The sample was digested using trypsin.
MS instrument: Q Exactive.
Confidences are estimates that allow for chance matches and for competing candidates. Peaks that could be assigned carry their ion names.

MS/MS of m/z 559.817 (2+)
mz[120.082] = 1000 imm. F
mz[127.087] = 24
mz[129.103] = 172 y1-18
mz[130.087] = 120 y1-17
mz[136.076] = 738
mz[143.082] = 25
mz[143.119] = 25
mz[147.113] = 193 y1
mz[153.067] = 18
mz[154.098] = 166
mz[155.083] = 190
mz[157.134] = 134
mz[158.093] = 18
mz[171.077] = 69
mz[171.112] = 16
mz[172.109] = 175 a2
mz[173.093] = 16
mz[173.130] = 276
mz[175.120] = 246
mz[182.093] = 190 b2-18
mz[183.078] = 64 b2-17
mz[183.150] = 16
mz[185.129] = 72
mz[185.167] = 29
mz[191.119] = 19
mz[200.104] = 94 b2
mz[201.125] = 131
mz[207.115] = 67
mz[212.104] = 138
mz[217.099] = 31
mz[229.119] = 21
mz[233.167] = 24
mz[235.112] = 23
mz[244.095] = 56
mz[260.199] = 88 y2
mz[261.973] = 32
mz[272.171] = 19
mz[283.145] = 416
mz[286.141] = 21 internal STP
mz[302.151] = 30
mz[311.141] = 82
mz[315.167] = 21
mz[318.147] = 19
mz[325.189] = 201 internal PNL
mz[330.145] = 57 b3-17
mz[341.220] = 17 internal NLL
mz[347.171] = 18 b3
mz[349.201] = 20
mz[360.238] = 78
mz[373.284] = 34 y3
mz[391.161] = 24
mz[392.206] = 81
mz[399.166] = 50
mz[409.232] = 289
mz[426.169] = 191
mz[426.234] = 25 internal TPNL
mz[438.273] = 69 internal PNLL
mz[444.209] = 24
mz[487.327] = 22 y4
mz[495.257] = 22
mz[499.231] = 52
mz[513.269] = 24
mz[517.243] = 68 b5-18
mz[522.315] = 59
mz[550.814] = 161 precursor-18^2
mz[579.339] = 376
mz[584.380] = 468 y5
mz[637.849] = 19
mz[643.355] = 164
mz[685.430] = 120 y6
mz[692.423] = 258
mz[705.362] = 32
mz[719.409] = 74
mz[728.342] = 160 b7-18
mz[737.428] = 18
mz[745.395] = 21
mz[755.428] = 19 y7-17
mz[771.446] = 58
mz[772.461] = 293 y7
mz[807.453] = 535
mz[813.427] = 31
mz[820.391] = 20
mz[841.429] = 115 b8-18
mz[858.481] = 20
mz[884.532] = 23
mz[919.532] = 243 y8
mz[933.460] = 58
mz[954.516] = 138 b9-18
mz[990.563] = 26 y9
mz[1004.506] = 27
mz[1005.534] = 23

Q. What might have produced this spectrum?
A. QAFSTPNLLK (99%)